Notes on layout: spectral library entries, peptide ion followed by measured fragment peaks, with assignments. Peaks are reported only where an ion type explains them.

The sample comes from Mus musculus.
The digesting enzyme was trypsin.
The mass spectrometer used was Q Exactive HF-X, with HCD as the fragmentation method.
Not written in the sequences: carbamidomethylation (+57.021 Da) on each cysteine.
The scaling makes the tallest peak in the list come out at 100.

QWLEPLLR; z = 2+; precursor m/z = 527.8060
101.071[11] [a1]
102.055[6] [immonium E]
159.092[8] [immonium W]
175.119[31] [y1]
249.674[9] [y4++]
271.178[6] [y2-NH3]
287.150[18] [a2]
288.203[8] [y2]
297.134[19] [b2-H2O]
298.117[7] [b2-NH3]
315.145[8] [b2]
401.285[4] [y3]
410.220[6] [b3-H2O]
411.204[11] [b3-NH3]
481.315[7] [y4-NH3]
498.340[100] [y4]
518.801[86] [parent-H2O++]
539.260[11] [b4-H2O]
609.377[4] [y5-H2O]
627.385[34] [y5]
740.468[61] [y6]
Confidence in the match: confident

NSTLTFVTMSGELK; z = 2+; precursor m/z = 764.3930
102.055[11] [immonium E]
120.081[33] [immonium F]
129.103[56] [y1-H2O]
130.086[13] [y1-NH3]
147.113[28] [y1]
174.088[25] [a2]
185.055[8] [b2-NH3]
202.082[74] [b2]
260.197[22] [y2]
285.119[89] [b3-H2O]
303.131[29] [b3]
398.203[28] [b4-H2O]
446.263[19] [y4]
499.248[10] [b5-H2O]
533.295[24] [y5]
654.844[12] [y12-H2O++]
664.331[26] [b6]
746.369[25] [b7-NH3]
755.381[10] [parent-H2O++]
864.454[61] [b8]
1011.518[66] [y9]
1112.568[100] [y10]
1225.652[33] [y11]
1326.708[14] [y12]
Confidence in the match: confident

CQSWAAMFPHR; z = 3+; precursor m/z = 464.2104
104.054[20] [immonium M]
110.072[30] [immonium H]
120.081[100] [immonium F]
133.043[8] [a1]
159.092[13] [immonium W]
175.120[28] [y1]
205.119[11] [y3++]
274.120[5] [int. AAM]
278.652[5] [y4++]
289.097[10] [b2]
312.176[7] [y2]
345.156[5] [int. SWA]
376.131[6] [b3]
409.231[61] [y3]
556.302[20] [y4]
633.238[7] [b5]
686.274[4] [b6-H2O]
687.342[18] [y5]
704.280[5] [b6]
758.374[13] [y6]
829.410[6] [y7]
835.314[4] [b7]
Confidence in the match: confident